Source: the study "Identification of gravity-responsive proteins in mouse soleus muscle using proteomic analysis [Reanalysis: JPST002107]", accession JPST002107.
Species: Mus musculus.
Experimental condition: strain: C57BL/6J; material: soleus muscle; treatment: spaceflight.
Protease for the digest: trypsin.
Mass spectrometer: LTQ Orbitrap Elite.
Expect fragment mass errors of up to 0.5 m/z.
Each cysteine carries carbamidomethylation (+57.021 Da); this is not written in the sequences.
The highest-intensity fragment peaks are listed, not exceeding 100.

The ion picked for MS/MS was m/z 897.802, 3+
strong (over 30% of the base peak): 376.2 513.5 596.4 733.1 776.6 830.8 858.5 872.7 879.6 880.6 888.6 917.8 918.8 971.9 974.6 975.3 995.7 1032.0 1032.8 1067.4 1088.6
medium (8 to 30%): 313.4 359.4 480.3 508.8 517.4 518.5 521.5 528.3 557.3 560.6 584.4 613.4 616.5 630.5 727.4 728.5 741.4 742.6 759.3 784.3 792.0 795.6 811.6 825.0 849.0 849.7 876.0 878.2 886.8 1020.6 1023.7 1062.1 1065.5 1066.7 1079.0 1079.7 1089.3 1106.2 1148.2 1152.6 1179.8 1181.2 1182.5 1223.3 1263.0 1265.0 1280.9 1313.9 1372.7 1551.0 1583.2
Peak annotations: 560.6 y5, 872.7 y8 +GRV, 971.9 y9 +V, 1313.9 y12 +NEV, 1583.2 y15 +PAT, 792.0 y15^2, 849.0 y16^2 +N, 917.8 y17^2 +H, 1032.0 y19^2 +DI, 1181.2 y21^2 +WI, 830.8 y22^3 +K, 517.4 b4, 630.5 b5 +I, 858.5 b7 +DI, 995.7 b8 +H, 811.6 b14^2, 1066.7 b19^2, 313.4 b3-H2O, 613.4 b5-NH3, 1106.2 b20-H2O^2
Best match: SDKWIDIHNPATNEVVGRVPQSTK 0.90
Chemical formula: C117H187N35O38
Calculated mass: 2690.3776 Da
Intensity explained: 30%
Protein: Methylmalonate-semialdehyde/malonate-semialdehyde dehydrogenase [acylating], mitochondrial (Aldh6a1, Q9EQ20)
Organism: Mus musculus
Measured neutral mass: 2690.384 Da
Order not fixed by the main ion series: S1-D2, D6-I7, P10-T12, N13-E14, G17-V19, P20-K24